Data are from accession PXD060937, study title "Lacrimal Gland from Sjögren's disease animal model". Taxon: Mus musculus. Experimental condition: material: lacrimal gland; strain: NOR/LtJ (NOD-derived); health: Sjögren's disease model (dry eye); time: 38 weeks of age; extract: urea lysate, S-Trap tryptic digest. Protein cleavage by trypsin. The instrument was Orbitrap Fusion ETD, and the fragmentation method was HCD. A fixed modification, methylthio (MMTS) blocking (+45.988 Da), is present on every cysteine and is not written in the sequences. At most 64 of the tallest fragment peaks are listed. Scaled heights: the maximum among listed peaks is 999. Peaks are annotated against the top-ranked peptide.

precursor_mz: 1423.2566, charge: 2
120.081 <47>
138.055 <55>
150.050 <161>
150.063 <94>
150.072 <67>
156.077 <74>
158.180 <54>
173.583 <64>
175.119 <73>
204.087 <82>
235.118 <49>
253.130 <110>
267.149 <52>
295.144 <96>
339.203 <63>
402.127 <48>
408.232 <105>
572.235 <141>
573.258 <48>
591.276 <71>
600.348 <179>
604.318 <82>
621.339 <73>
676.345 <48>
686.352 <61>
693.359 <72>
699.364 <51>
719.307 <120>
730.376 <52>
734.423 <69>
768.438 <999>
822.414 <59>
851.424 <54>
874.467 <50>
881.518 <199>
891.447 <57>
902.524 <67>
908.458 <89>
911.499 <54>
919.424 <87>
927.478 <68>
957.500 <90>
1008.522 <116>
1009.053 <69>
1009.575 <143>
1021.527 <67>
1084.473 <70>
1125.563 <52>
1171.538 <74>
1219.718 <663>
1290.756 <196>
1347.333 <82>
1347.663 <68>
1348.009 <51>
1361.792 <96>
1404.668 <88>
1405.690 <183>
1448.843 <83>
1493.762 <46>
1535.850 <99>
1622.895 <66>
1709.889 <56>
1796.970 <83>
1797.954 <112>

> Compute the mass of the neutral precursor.
2844.499 Da [(m/z − 1.00728) × 2].

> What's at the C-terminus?
The residue is arginine (R).

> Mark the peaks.
175.119 (y1 +R), 600.348 (y6), 768.438 (y8 +PA), 881.518 (y9 +I), 1009.575 (y10 +Q), 1219.718 (y12 +PI), 1290.756 (y13 +A), 1361.792 (y14 +A), 1448.843 (y15 +S), 1535.850 (y16 +S), 1622.895 (y17 +S), 1796.970 (y19 +SS), 295.144 (b2 +FF), 408.232 (b3 +I), 621.339 (b5 +VN), 734.423 (b6 +I), 604.318 (b5-NH3), 267.149 (a2), 339.203 (PIQ internal), 120.081 (imm. F)

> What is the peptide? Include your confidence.
FFIVNIDSLSSSSSAAPIQIPAPASVAR - 99%

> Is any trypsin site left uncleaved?
No, none.

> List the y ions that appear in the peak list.
y1, y6, y8, y9, y10, y12, y13, y14, y15, y16, y17 and y19.